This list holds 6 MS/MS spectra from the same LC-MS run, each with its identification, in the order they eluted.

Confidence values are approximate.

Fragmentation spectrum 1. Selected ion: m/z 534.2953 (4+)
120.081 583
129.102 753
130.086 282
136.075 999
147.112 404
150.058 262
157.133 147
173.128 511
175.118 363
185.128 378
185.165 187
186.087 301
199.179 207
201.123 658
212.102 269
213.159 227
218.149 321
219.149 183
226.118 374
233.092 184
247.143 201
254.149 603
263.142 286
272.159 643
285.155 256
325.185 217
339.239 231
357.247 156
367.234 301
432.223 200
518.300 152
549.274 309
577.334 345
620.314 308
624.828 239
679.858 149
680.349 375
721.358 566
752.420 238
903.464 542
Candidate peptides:
1) VGQFVLIQGEDNKKPYVAK picked at isotope +1 [0.90]
Modifications: none
Matched intensity: 40%
Ions assigned: Imm-Y at 136.075, a2 at 129.102, y2-NH3 at 201.123, Imm-F at 120.081, y1 at 147.112, y12-NH3^2 at 680.349, y5 at 577.334, y2 at 218.149, y1-NH3 at 130.086, b3 at 285.155, y11^2 at 624.828, b4 at 432.223, y12-H2O^2 at 679.858

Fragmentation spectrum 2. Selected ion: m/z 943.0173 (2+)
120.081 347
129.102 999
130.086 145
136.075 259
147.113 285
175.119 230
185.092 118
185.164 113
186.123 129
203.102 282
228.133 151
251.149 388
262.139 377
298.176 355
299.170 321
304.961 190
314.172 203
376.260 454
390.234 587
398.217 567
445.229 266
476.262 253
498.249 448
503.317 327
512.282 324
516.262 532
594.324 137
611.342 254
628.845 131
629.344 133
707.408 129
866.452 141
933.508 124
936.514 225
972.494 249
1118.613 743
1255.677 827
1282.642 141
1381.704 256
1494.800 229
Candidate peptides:
1) TTIEAIHGLMSQVIKDK picked at isotope +1 [0.99]
Modifications: none
Matched intensity: 68%
Ions assigned: y1-H2O at 129.102, y11 at 1255.677, y10 at 1118.613, y3 at 390.234, b5 at 516.262, b5-H2O at 498.249, int IH at 251.149, y2 at 262.139, b3-H2O at 298.176, y4 at 503.317, y1 at 147.113, b2 at 203.102, b4 at 445.229, b13 at 1381.704, b6-H2O at 611.342, b14 at 1494.800, b9 at 936.514, int IEA at 314.172, int QV at 228.133, y1-NH3 at 130.086, b12 at 1282.642, b6 at 629.344, p-H2O^2 at 933.508, b2-H2O at 185.092

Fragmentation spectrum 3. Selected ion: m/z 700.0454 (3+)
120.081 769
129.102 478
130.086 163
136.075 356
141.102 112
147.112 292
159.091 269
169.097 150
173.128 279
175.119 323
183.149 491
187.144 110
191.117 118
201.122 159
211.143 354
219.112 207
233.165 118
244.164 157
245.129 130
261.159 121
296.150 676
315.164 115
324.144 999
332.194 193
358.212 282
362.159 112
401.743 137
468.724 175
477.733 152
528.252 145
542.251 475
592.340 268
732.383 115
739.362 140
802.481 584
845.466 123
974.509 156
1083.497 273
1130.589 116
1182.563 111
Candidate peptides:
1) FAVHHFSQEVLPIFLNAK picked at isotope +1 [0.99]
Modifications: none
Matched intensity: 59%
Ions assigned: Imm-F at 120.081, y7 at 802.481, int LP-CO at 183.149, y1-H2O at 129.102, b9^2 at 542.251, int LP at 211.143, y1 at 147.112, int PIF at 358.212, b9 at 1083.497, y5 at 592.340, b2 at 219.112, y3 at 332.194, b8-H2O^2 at 468.724, y1-NH3 at 130.086, y2-NH3 at 201.122, b8^2 at 477.733, b6 at 739.362, y7^2 at 401.743, int IF at 261.159, a2 at 191.117, int IF-CO at 233.165, y3-NH3 at 315.164, b10 at 1182.563

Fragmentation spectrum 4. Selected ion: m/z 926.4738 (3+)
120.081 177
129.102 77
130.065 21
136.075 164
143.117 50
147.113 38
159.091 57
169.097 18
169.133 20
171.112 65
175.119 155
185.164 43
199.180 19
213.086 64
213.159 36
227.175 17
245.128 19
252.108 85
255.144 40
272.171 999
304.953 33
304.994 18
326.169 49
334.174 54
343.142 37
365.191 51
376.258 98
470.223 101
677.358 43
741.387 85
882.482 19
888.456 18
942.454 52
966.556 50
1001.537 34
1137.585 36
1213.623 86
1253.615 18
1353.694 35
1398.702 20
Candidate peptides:
1) VAYVQLAHGQTFTFPDLFPEKDPR picked at isotope +1 [0.90]
Modifications: none
Matched intensity: 71%
Ions assigned: y2 at 272.171, Imm-F at 120.081, Imm-Y at 136.075, y1 at 175.119, int PEKD at 470.223, y10 at 1213.623, y6 at 741.387, b2 at 171.112, int PD at 213.086, b3 at 334.174, a2 at 143.117, int PDL at 326.169, y2-NH3 at 255.144, y8 at 1001.537, b13-H2O at 1398.702, b8 at 882.482, int FP at 245.128, y7 at 888.456

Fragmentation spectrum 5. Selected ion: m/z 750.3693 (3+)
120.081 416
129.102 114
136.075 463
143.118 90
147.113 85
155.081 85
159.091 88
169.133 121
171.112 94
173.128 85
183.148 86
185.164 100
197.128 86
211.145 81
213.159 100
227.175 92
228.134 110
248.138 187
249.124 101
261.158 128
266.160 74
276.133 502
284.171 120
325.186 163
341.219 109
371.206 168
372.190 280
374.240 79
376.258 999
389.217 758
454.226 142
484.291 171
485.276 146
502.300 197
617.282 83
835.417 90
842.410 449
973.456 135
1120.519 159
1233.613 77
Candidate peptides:
1) QASLPVQEYLFMPFDQAHK [0.90]
Modifications: none
Matched intensity: 33%
Cleavage: one end was not made by the enzyme
Ions assigned: Imm-Y at 136.075, y7 at 842.410, Imm-F at 120.081, int PVQ at 325.186, y9 at 1120.519, int PVQE at 454.226, y8 at 973.456, y2 at 284.171, y1-H2O at 129.102, b8-H2O at 835.417, y1 at 147.113, y10 at 1233.613, y2-H2O at 266.160

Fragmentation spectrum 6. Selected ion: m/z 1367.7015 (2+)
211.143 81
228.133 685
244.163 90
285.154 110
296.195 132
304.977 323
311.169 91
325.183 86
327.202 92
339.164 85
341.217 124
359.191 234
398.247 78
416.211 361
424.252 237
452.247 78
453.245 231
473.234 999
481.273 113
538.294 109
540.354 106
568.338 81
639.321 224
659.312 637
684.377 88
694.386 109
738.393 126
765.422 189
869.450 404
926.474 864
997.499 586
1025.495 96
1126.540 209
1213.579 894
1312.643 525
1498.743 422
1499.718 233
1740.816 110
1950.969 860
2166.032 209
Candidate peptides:
1) VQLGGLGSAPLNQWVSEAGPLWGGPDK picked at isotope +1 [0.99]
Modifications: none
Matched intensity: 83%
Ions assigned: y5 at 473.234, y12 at 1213.579, y9 at 926.474, y18 at 1950.969, b2 at 228.133, y6 at 659.312, y10 at 997.499, y13 at 1312.643, y14 at 1498.743, y8 at 869.450, y4 at 416.211, y3 at 359.191, int PLNQ at 453.245, int PLNQW at 639.321, y21 at 2166.032, y11 at 1126.540, b9-H2O at 765.422, int PLNQWV at 738.393, b3 at 341.217, int GGLG at 285.154, y16 at 1740.816, b8-H2O at 694.386, int PLN at 325.183, b6 at 568.338, int PL at 211.143, b4 at 398.247

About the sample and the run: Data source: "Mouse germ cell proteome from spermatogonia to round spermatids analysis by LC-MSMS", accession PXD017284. organism=Mus musculus. The sample: material: male germ cells; fraction: fraction 5. Protein digestion was performed with trypsin. Mass spectrometer: Q Exactive HF. Fragmentation method: HCD.